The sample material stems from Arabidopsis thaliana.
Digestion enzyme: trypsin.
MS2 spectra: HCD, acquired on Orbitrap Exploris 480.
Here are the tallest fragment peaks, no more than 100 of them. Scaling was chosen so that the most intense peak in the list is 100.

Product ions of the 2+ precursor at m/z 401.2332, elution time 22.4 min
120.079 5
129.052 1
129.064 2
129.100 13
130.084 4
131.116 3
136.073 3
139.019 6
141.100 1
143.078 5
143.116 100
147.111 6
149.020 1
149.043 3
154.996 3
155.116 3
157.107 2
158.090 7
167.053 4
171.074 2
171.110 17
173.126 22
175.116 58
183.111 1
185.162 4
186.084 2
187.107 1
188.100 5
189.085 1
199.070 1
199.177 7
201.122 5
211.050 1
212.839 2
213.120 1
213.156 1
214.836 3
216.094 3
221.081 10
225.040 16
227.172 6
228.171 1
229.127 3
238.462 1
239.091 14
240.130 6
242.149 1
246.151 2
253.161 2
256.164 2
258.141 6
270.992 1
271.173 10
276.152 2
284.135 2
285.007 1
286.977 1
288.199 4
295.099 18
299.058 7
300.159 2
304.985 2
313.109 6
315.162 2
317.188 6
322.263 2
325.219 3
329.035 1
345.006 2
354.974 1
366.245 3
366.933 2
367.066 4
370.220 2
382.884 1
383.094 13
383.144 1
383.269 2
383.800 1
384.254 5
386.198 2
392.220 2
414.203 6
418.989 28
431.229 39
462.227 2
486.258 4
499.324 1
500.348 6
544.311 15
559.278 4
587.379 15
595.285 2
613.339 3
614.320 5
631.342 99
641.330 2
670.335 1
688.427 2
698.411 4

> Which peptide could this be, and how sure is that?
GISINAAR - 0.99

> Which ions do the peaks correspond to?
y1 175.116, y2 246.151, y3 317.188, y4 431.229, y5 544.311, y6 631.342, b2 171.110, b3 258.141, y1-18 157.107, y1-17 158.090, y2-17 229.127, y3-17 300.159, y4-17 414.203, y6-17 614.320, b3-18 240.130, a2 143.116, p-18^2+ 392.220, int AA 143.078, int IS-28 173.126, int IS-18 183.111, int NA 186.084, int IS 201.122, int SIN 315.162, int SINA 386.198